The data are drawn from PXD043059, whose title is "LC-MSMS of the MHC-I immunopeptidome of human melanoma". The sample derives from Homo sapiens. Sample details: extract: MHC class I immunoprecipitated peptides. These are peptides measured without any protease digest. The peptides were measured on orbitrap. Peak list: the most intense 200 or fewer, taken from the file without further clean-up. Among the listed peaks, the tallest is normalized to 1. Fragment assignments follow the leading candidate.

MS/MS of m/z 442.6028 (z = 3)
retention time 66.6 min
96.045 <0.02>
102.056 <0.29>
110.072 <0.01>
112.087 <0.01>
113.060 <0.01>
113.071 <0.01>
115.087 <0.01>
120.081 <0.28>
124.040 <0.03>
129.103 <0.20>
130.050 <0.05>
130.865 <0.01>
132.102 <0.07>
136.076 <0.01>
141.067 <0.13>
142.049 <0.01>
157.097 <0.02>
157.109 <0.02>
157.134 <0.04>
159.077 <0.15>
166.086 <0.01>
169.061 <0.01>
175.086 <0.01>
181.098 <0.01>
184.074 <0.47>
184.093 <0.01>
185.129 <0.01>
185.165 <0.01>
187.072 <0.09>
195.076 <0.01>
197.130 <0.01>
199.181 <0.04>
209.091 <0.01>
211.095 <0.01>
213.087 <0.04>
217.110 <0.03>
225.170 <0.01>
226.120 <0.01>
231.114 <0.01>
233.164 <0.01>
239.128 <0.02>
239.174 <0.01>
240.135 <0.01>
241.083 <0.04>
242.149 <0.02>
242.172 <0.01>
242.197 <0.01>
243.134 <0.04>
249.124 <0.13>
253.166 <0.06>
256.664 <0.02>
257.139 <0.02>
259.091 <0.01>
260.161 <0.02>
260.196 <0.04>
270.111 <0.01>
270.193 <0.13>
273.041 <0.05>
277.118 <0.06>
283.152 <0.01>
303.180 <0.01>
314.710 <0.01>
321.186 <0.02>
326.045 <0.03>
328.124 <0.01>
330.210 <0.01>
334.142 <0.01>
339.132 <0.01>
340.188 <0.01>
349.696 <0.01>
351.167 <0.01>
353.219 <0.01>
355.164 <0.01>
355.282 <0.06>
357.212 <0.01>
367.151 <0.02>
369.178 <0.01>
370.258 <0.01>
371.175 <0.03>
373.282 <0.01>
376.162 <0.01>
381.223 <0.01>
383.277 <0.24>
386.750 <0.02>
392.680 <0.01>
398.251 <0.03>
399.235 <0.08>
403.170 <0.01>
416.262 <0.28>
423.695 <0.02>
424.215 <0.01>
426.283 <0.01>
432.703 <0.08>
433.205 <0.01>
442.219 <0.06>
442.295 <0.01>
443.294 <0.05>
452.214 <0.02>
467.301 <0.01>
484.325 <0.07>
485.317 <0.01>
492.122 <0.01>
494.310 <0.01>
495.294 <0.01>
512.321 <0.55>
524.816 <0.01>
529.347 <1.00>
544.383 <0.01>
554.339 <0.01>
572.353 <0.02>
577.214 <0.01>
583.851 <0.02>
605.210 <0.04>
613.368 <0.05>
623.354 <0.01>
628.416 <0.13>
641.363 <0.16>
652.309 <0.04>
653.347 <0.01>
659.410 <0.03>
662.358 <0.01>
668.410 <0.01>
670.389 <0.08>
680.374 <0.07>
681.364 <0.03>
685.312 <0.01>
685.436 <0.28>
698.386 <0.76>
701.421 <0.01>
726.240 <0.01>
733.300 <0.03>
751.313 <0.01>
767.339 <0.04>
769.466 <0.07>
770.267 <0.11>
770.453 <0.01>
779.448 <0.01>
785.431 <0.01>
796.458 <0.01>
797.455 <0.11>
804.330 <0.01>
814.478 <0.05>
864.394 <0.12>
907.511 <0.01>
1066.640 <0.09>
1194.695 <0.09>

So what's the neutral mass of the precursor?
Multiplying (m/z − 1.00728) by 3 gives a neutral mass of 1324.787 Da.

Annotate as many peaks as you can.
529.35 -> y4 | 698.39 -> b6 | 512.32 -> b4 | 102.06 -> immonium E | 416.26 -> y3 | 685.44 -> y6 | 383.28 -> b3 | 129.10 -> int. GV-CO | 641.36 -> b5 | 159.08 -> int. EG-CO | 628.42 -> y5 | 270.19 -> b2 | 797.46 -> b7 | 1066.64 -> b9 | 1194.70 -> b10 | 187.07 -> int. EG | 670.39 -> a6 | 132.10 -> y1 | 484.33 -> a4 | 680.37 -> b6-H2O | 253.17 -> b2-NH3 | 355.28 -> a3 | 814.48 -> y7 | 613.37 -> a5 | 241.08 -> int. EE-H2O | 243.13 -> y2-NH3 | 398.25 -> y3-H2O | 681.36 -> b6-NH3 | 256.66 -> b4++ | 321.19 -> b5++ | 157.10 -> int. GV | 242.15 -> y2-H2O | 260.16 -> y2 | 112.09 -> immonium R-NH3 | 623.35 -> b5-H2O | 426.28 -> int. GVLR | 779.45 -> b7-H2O | 668.41 -> y6-NH3 | 524.82 -> b9-H2O++ | 169.06 -> int. EG-H2O | 495.29 -> b4-NH3 | 259.09 -> int. EE | 314.71 -> y5++ | 349.70 -> b6++ | 494.31 -> b4-H2O | 242.20 -> a2

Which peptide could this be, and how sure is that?
RLLEEGVLRQI
Confidence: almost certain, 99%